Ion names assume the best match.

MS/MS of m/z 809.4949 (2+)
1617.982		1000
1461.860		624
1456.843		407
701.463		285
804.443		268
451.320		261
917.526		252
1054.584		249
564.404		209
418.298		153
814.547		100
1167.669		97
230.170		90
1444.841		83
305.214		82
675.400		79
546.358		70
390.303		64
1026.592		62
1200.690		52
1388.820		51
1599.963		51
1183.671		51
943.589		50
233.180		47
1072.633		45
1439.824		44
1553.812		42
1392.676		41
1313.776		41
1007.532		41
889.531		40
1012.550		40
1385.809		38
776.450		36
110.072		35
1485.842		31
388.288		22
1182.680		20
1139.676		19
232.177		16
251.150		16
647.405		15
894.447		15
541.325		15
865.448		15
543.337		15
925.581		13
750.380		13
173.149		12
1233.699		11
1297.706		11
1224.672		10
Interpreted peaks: 451.320 -> y1, 564.404 -> y2, 701.463 -> y3, 814.547 -> y4, 943.589 -> y5, 1072.633 -> y6, 1200.690 -> y7, 418.298 -> b1, 546.358 -> b2, 675.400 -> b3, 804.443 -> b4, 917.526 -> b5, 1054.584 -> b6, 1167.669 -> b7, 925.581 -> y5-18, 1182.680 -> y7-18, 1183.671 -> y7-17, 390.303 -> a1, 647.405 -> a3, 776.450 -> a4, 889.531 -> a5, 1026.592 -> a6, 1139.676 -> a7, 1617.982 -> p, 251.150 -> IH internal, 110.072 -> H immonium, 305.214 -> tag ion
Call: [+304.2071]-LQEEIHLK[+304.2071] (0.99)
Mods: a TMTpro tag on the N-terminus and a TMTpro tag on K8; Molecular formula: C61[13C]14H126N14[15N]4O20; Theoretical neutral mass: 1616.9747 Da; Error: +0.3 ppm; Share of listed intensity explained: 67%; Bond coverage: 7 of 7; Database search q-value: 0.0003; Precursor neutral mass: 1616.975 Da; Order not fixed by the main ion series: none

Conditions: Organism of origin: Python bivittatus. Experimental condition: material: heart ventricle tissue; mixed: pooled feeding timepoints (TMT multiplex). Digestion enzyme: trypsin. Analysis was carried out on Q Exactive HF-X. Fragment peaks have been charge-reduced to 1+ wherever their charge could be determined.